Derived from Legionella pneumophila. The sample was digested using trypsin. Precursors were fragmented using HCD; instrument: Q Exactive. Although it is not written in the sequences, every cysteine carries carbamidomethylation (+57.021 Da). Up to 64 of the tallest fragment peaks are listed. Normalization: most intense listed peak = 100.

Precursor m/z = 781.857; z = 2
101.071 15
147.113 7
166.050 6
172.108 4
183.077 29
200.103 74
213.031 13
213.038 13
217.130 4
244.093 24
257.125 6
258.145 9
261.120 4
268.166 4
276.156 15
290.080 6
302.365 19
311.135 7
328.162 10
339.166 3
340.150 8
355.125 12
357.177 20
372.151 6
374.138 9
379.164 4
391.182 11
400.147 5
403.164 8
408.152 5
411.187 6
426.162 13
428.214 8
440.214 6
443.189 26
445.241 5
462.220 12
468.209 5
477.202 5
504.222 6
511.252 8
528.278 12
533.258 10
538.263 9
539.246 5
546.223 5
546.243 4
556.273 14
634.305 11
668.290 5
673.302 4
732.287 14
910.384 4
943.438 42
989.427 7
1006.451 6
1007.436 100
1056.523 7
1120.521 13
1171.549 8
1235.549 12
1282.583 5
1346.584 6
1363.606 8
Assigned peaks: 101.07 is imm(Q); 147.11 is y1; 172.11 is a2; 183.08 is b2-NH3; 200.10 is b2; 244.09 is int(QD); 257.13 is int(QQ); 258.15 is y2-H2O; 276.16 is y2; 311.14 is b3-NH3; 328.16 is b3; 357.18 is int(QDL); 372.15 is int(QQD); 374.14 is int(PQ[Deamidated]M[Oxidation]); 391.18 is y3; 426.16 is b4-NH3; 443.19 is b4; 462.22 is y4; 504.22 is y9++; 528.28 is a5; 533.26 is y5; 538.26 is b5-H2O; 539.25 is b5-NH3; 546.22 is int(PQ[Deamidated]M[Oxidation]TA); 556.27 is b5; 634.31 is y6; 673.30 is y12-H2O++; 910.38 is y8; 943.44 is y9-CH4SO; 989.43 is y9-H2O; 1007.44 is y9; 1056.52 is y10-CH4SO; 1120.52 is y10; 1171.55 is y11-CH4SO; 1235.55 is y11; 1346.58 is y12-NH3; 1363.61 is y12
Assignment: AQQDLPQ[Deamidated]M[Oxidation]TAADEK - 0.99
Molecular formula: C63H103N17O27S | Calculated monoisotopic mass: 1561.6930 Da | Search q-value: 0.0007 | Residues the ladder does not order: A1-Q2, Q7-M8